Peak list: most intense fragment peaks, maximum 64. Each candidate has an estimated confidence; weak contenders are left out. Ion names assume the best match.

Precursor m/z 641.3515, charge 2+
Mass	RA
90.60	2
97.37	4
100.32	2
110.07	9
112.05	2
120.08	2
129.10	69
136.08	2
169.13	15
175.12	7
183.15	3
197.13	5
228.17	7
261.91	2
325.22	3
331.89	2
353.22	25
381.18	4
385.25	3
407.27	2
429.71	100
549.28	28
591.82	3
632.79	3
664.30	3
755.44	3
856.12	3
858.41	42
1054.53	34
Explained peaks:
  136.08 imm. Y
  169.13 internal PV-CO
  175.12 y1
  197.13 internal PV
  228.17 b2
  325.22 b3
  381.18 y6++
  407.27 b4-NH3
  429.71 y7++
  549.28 y4
  591.82 y10++
  664.30 y5
  858.41 y7
  1054.53 y9
Interpretation: VKPVPPDPNYR 0.99
Formula: C59H92N16O16
Share of listed intensity explained: 66%
Bonds covered: 8 of 10
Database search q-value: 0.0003

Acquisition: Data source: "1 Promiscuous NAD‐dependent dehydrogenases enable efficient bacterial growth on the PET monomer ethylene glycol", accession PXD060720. Species: Paracoccus denitrificans SD1. Recorded for this sample: material: cells. The digesting enzyme was trypsin. Peptides were fragmented with HCD and the spectra were recorded on Orbitrap Exploris 480.